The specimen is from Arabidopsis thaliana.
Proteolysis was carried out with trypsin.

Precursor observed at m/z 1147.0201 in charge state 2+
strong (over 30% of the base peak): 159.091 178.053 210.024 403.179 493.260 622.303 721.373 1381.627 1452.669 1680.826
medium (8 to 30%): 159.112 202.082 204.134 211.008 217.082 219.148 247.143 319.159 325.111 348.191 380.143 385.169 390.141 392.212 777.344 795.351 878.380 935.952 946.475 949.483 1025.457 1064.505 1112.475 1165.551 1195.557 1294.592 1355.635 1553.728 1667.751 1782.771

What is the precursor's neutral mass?
(m/z − 1.00728) × 2 = 2292.026 Da.

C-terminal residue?
K, that is, lysine.

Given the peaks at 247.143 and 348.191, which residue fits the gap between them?
A difference of 101.048 is observed; it matches threonine (T), residue mass 101.048.

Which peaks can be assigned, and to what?
204.134 y2, 217.082 internal-SE, 219.148 a2, 247.143 b2, 348.191 b3, 380.143 internal-TYD, 392.212 y4, 493.260 y5, 622.303 y6, 721.373 y7, 949.483 y9, 1064.505 y10, 1165.551 y11, 1294.592 y12, 1381.627 y13, 1452.669 y14, 1553.728 y15, 1667.751 y16, 1782.771 y17

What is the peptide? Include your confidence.
VFTYDNTASETDEVVETSTGK
Confidence: firm, 99%

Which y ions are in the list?
y2, y4, y5, y6, y7, y9, y10, y11, y12, y13, y14, y15, y16 and y17.

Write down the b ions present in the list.
b2 and b3.

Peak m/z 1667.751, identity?
You are looking at y16 at m/z 1667.751, which corresponds to the last 16 residues (NTASETDEVVETSTGK), charge 1+.

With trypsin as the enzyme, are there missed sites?
No site was missed.